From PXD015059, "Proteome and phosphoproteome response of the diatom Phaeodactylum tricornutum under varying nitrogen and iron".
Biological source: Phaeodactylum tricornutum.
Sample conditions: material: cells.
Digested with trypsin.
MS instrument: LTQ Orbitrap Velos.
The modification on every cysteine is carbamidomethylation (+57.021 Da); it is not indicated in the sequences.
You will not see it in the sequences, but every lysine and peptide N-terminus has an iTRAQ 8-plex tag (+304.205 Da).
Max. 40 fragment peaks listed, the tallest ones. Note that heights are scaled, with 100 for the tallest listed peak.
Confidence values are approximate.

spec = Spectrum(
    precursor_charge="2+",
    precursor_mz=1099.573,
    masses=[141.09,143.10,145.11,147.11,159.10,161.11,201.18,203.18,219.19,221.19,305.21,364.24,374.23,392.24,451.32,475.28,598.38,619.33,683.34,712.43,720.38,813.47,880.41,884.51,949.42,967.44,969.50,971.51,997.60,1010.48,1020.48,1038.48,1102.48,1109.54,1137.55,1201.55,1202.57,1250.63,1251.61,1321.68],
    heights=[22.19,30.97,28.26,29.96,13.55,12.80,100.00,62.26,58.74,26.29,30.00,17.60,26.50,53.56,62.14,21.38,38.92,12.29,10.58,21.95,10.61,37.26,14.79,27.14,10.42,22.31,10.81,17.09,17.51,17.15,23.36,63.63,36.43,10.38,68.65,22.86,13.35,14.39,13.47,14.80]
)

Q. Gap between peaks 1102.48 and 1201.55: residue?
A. Subtraction gives 99.07, which matches the residue mass of valine (V) (99.07).

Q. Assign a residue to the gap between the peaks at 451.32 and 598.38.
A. A difference of 147.06 is observed; it matches phenylalanine (F), residue mass 147.07.

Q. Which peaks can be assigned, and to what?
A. y1 at 451.32, y2 at 598.38, y3 at 712.43, y4 at 813.47, y5 at 884.51, y6 at 997.60, b1 at 392.24, b4 at 683.34, b8 at 1102.48, b9 at 1201.55, b2-CH4SO at 475.28, b4-CH4SO at 619.33, b5-CH4SO at 720.38, b6-CH4SO at 880.41, b7-CH4SO at 967.44, b8-CH4SO at 1038.48, b9-CH4SO at 1137.55, b10-CH4SO at 1250.63, a1 at 364.24, intact tag at 305.21

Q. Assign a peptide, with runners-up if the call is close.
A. SM[+15.9949]GSTCSAVLATNFK
Confidence: near certain, 99%

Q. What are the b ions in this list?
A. b1, b4, b8 and b9.

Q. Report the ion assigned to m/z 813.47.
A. m/z 813.47 is due to y4, that is, the last 4 residues (TNFK), charge 1+.

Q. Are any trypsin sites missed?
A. No, none.

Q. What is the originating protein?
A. Nodulation protein E (PTTT1_LOCUS35120, A0A8J9SRF5), residues 150 to 164.